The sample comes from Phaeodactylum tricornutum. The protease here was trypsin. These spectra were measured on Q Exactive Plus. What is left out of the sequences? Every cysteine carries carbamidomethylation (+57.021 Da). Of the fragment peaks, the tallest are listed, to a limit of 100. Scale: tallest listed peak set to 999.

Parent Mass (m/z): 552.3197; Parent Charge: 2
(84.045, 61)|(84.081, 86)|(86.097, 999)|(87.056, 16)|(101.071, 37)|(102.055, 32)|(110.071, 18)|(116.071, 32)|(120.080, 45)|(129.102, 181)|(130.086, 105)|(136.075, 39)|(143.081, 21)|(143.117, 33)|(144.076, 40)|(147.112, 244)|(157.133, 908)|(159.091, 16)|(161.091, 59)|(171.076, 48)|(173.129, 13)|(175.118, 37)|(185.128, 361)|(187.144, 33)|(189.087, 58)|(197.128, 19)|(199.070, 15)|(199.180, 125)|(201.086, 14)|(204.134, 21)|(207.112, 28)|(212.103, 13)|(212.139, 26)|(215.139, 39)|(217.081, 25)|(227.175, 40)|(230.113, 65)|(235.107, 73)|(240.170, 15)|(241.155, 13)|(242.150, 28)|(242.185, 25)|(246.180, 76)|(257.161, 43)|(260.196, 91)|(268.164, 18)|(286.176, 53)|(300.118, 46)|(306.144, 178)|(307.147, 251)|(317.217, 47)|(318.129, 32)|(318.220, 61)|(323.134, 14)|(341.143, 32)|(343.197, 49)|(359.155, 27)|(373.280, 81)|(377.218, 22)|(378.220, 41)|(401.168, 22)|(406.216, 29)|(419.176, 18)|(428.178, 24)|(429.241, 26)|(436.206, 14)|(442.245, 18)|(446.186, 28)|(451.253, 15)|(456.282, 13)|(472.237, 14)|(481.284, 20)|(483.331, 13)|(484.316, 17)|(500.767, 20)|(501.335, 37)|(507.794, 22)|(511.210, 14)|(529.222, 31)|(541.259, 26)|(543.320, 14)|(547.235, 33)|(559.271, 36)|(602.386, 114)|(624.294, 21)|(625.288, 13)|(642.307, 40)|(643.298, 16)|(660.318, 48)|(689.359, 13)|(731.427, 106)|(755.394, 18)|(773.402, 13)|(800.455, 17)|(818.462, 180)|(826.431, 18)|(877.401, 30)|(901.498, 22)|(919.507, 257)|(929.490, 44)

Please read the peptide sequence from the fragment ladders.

The precursor ion (m/z 552.3197, charge 2+) has a neutral mass of 1102.625 Da.

y series, read from the C-terminus, beginning at water plus a proton (19.018):
y1 147.112: +128.094 = K
y2 260.196: +113.084 = L/I
y3 373.280: +113.084 = L/I
y4 501.335: +128.055 = Q
y5 602.386: +101.051 = T
y6 731.427: +129.041 = E
y7 818.462: +87.035 = S
y8 919.507: +101.045 = T
Step from the final y ion to the whole peptide (MH+): 184.13 = a gap that could be A + L/I

From the N-terminus, the b series, with one proton (1.007) as its origin:
b2 185.128: +184.121 = a gap that could be A + L/I
b3 286.176: +101.048 = T

Partial sequence: <gap 184.121>TSETQLLK. Mass does not tell L from I, so L stands for either.

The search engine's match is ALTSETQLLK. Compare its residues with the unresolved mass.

184.121 = AL (calculated 184.121)
Peptide mass: 1102.623 Da (calculated).

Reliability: 99%
Fragment annotation: [(147.112, "y(1)"), (260.196, "y(2)"), (373.280, "y(3)"), (501.335, "y(4)"), (602.386, "y(5)"), (731.427, "y(6)"), (818.462, "y(7)"), (919.507, "y(8)"), (185.128, "b(2)"), (286.176, "b(3)"), (129.102, "y(1)-18"), (130.086, "y(1)-17"), (242.185, "y(2)-18"), (483.331, "y(4)-18"), (484.316, "y(4)-17"), (800.455, "y(7)-18"), (901.498, "y(8)-18"), (451.253, "y(8)-18^2"), (507.794, "y(9)-18^2"), (268.164, "b(3)-18"), (826.431, "b(8)-18"), (157.133, "a(2)"), (161.091, "internal TS-28"), (171.076, "internal TS-18"), (187.144, "internal LT-28"), (189.087, "internal TS"), (197.128, "internal LT-18"), (199.070, "internal SE-18"), (199.180, "internal LL-28"), (212.103, "internal TQ-18"), (215.139, "internal LT"), (217.081, "internal SE"), (227.175, "internal LL"), (230.113, "internal TQ"), (242.150, "internal QL"), (300.118, "internal TSE-18"), (318.129, "internal TSE"), (341.143, "internal ETQ-18"), (343.197, "internal TQL"), (359.155, "internal ETQ"), (419.176, "internal TSET"), (446.186, "internal SETQ"), (456.282, "internal TQLL"), (472.237, "internal ETQL"), (84.045, "imm. E-18"), (84.081, "imm. K-17"), (86.097, "imm. L/I"), (101.071, "imm. Q"), (102.055, "imm. E")]